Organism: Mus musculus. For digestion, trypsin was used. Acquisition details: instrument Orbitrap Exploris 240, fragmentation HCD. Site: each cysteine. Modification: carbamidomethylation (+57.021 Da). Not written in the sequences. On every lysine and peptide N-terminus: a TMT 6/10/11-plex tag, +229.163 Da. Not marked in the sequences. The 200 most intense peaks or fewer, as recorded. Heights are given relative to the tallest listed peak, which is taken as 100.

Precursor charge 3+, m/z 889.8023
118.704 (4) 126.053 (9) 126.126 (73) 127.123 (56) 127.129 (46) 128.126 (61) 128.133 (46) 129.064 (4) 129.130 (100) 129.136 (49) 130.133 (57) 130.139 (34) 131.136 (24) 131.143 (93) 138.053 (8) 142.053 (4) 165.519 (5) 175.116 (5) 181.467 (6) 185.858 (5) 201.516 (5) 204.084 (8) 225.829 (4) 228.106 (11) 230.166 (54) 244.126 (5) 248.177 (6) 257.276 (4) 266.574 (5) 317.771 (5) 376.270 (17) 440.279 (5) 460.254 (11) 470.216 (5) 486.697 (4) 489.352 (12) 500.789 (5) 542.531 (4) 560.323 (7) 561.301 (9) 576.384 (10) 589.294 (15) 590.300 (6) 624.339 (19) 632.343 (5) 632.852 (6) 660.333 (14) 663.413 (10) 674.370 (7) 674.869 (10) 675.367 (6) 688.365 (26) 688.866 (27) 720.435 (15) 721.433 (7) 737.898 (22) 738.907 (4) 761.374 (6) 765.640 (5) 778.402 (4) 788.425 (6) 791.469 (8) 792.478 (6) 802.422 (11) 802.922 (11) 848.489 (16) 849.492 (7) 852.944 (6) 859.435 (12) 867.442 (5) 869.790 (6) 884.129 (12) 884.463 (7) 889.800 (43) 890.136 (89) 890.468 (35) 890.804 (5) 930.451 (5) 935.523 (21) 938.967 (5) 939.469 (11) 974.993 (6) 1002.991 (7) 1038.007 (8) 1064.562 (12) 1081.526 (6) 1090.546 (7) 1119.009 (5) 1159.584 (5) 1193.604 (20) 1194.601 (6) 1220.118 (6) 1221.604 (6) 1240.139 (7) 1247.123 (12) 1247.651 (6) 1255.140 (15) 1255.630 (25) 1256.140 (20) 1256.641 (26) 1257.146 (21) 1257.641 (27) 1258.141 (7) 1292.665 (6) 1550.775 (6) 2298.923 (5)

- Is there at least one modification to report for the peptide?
  Negative.

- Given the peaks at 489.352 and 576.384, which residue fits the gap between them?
  The peaks are 87.032 apart, matching serine (S) with residue mass 87.032.

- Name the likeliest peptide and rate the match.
  * TEEATKEQVEESGAGSSLK 99%

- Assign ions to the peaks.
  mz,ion
129.130,reporter ion
131.143,reporter ion
890.136,prec(3+) iso1
126.126,reporter ion
128.126,reporter ion
130.133,reporter ion
127.123,reporter ion
230.166,whole tag
129.136,reporter ion
127.129,reporter ion
128.133,reporter ion
889.800,prec(3+)
890.468,prec(3+) iso2
130.139,reporter ion
688.866,b8(2+) iso1
688.365,b8(2+)
131.136,reporter ion
737.898,b9(2+)
935.523,y8
1193.604,y10
624.339,b7(2+)
376.270,y1
848.489,y7
589.294,b3
720.435,y5
660.333,b4
1064.562,y9
489.352,y2
884.129,prec-17(3+)
460.254,b2
802.422,b10(2+)
802.922,b10(2+) iso1
939.469,b13(2+) iso1
576.384,y3
663.413,y4
561.301,a3
791.469,y6
1038.007,b16-17(2+)
884.463,prec-17(3+) iso1
721.433,y5 iso1
1002.991,b15(2+)
849.492,y7 iso1
1292.665,y11
1194.601,y10 iso1
792.478,y6 iso1
761.374,b5
590.300,b3 iso1
890.804,prec(3+) iso3
938.967,b13(2+)
930.451,b13-17(2+)
129.064,internal-GA

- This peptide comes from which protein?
  Golgb1 protein (Golgb1, B2RWW2), residues 942 to 960.

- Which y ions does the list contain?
  y1, y2, y3, y4, y5, y6, y7, y8, y9, y10 and y11.

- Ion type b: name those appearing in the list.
  b2, b3, b4, b5, b7, b8, b9, b10, b13 and b15.